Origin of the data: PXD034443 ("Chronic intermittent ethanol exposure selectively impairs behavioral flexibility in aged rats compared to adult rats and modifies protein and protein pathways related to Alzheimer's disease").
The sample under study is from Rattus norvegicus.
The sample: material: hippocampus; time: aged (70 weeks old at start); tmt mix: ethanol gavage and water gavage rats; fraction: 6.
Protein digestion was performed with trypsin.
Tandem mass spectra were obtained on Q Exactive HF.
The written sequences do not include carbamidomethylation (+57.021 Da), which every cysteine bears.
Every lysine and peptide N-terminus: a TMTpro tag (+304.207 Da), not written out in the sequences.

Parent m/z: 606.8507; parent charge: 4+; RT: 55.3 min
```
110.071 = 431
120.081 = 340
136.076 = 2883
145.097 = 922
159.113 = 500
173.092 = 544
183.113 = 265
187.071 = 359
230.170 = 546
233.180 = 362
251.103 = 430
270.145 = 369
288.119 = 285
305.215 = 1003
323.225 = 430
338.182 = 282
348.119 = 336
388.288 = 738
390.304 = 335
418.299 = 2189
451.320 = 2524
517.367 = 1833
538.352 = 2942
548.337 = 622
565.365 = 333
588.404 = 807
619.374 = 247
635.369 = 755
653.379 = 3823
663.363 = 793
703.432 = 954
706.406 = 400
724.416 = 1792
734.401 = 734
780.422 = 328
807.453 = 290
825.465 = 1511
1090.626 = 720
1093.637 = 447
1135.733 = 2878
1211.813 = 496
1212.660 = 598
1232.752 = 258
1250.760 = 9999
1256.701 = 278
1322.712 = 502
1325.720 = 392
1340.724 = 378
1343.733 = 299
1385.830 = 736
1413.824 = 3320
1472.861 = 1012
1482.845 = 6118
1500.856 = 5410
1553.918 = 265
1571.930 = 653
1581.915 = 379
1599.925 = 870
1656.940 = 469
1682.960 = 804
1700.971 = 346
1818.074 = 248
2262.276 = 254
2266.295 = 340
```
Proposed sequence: IVADKDYSVTAN(deam)SK
Chance of being right: 0.99
Other possibilities: -
Molecular formula: C89[13C]21H181N19[15N]6O34 | Calculated monoisotopic mass: 2423.3729 Da | Intensity explained: 85% | Cleavages seen: 13 of 13 | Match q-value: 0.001 | Protein match: L-lactate dehydrogenase B chain (Ldhb, P42123) | Species: Rattus norvegicus
Explained peaks:
```
110.071 = 431 unknown
120.081 = 340 unknown
136.076 = 2883 Imm-Y
145.097 = 922 internal-TA-CO
159.113 = 500 unknown
173.092 = 544 internal-TA
183.113 = 265 unknown
187.071 = 359 internal-AD
230.170 = 546 unknown
233.180 = 362 unknown
251.103 = 430 internal-YS
270.145 = 369 unknown
288.119 = 285 internal-TAN(deam)
305.215 = 1003 whole tag
323.225 = 430 unknown
338.182 = 282 unknown
348.119 = 336 unknown
388.288 = 738 unknown
390.304 = 335 a1
418.299 = 2189 b1
451.320 = 2524 y1
517.367 = 1833 b2
538.352 = 2942 y2
548.337 = 622 internal-DK
565.365 = 333 unknown
588.404 = 807 b3
619.374 = 247 internal-ADK
635.369 = 755 y3-H2O
653.379 = 3823 y3
663.363 = 793 internal-DKD
703.432 = 954 b4
706.406 = 400 y4-H2O
724.416 = 1792 y4
734.401 = 734 internal-ADKD
780.422 = 328 unknown
807.453 = 290 y5-H2O
825.465 = 1511 y5
1090.626 = 720 unknown
1093.637 = 447 unknown
1135.733 = 2878 b5
1211.813 = 496 unknown
1212.660 = 598 unknown
1232.752 = 258 b6-H2O
1250.760 = 9999 b6
1256.701 = 278 unknown
1322.712 = 502 unknown
1325.720 = 392 unknown
1340.724 = 378 unknown
1343.733 = 299 unknown
1385.830 = 736 a7
1413.824 = 3320 b7
1472.861 = 1012 a8
1482.845 = 6118 b8-H2O
1500.856 = 5410 b8
1553.918 = 265 unknown
1571.930 = 653 a9
1581.915 = 379 b9-H2O
1599.925 = 870 b9
1656.940 = 469 unknown
1682.960 = 804 b10-H2O
1700.971 = 346 b10
1818.074 = 248 unknown
2262.276 = 254 unknown
2266.295 = 340 unknown
```